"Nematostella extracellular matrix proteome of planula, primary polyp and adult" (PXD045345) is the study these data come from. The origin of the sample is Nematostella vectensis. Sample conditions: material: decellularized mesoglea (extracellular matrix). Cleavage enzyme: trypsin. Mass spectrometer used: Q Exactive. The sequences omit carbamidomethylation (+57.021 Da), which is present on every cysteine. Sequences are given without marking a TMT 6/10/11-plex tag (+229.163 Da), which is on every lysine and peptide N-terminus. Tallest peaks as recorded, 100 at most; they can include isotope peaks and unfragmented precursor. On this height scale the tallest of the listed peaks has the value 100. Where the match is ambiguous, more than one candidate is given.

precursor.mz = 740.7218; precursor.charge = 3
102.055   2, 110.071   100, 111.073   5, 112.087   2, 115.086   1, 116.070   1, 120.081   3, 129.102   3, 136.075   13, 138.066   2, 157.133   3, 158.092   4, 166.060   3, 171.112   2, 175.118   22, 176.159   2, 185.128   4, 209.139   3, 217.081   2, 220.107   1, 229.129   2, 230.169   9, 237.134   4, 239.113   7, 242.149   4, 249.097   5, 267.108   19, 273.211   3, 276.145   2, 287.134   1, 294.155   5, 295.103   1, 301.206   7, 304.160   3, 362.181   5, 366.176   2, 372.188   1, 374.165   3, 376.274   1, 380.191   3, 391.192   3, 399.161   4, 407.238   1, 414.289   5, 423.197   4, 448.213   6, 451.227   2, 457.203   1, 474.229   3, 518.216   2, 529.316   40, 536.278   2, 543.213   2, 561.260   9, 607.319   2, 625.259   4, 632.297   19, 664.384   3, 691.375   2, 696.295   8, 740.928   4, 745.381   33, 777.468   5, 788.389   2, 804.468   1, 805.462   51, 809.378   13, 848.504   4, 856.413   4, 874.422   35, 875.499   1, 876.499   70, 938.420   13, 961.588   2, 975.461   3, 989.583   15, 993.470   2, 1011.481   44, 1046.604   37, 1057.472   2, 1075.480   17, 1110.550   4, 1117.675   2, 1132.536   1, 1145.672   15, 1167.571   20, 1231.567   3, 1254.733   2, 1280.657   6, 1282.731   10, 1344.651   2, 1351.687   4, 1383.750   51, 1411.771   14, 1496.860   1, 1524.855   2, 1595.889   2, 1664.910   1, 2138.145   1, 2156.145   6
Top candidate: ALDYLAIGVHELASM[+15.9949]SER
Match confidence: 99%
PTMs: oxidation on M15; Formula: C94[13C]4H159N24[15N]O31S; Mass error: -1.1 ppm; Share of listed intensity explained: 86%; Backbone bonds with an ion: 15 of 17; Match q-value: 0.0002; Source protein: Histidine ammonia-lyase (NEMVEDRAFT_v1g160941, A7RNI1); Measured neutral mass: 2219.144 Da; Order not shown by the fragments: Y4-L5, S14-M15
Peaks accounted for: 102.055 immonium E, 110.071 immonium H, 111.073 immonium H+i, 112.087 immonium R-NH3, 136.075 immonium Y, 157.133 int LA-CO, 158.092 y1-NH3, 171.112 int IG, 175.118 y1, 185.128 int LA, 209.139 int VH-CO, 217.081 int SE, 230.169 intact tag, 237.134 int VH, 239.113 int HE-CO, 242.149 int AIG, 249.097 int HE-H2O, 267.108 int HE, 273.211 a1, 287.134 y2-NH3, 294.155 int GVH, 301.206 b1, 304.160 y2, 362.181 int HEL-H2O, 366.176 int VHE, 374.165 y3-NH3, 380.191 int HEL, 391.192 y3, 407.238 int IGVH, 414.289 b2, 423.197 int GVHE, 451.227 int HELA, 474.229 y4-CH4SO, 529.316 b3, 561.260 y5-CH4SO, 625.259 y5, 632.297 y6-CH4SO, 696.295 y6, 745.381 y7-CH4SO, 777.468 a5, 805.462 b5, 809.378 y7, 848.504 a6, 874.422 y8-CH4SO, 876.499 b6, 938.420 y8, 961.588 a7, 989.583 b7, 1011.481 y9-CH4SO, 1046.604 b8, 1057.472 y9-H2O, 1075.480 y9, 1110.550 y10-CH4SO, 1117.675 a9, 1145.672 b9, 1167.571 y11-CH4SO, 1231.567 y11, 1254.733 a10, 1280.657 y12-CH4SO, 1282.731 b10, 1344.651 y12, 1351.687 y13-CH4SO, 1411.771 b11, 1496.860 a12, 1524.855 b12, 1595.889 b13, 1664.910 b14-H2O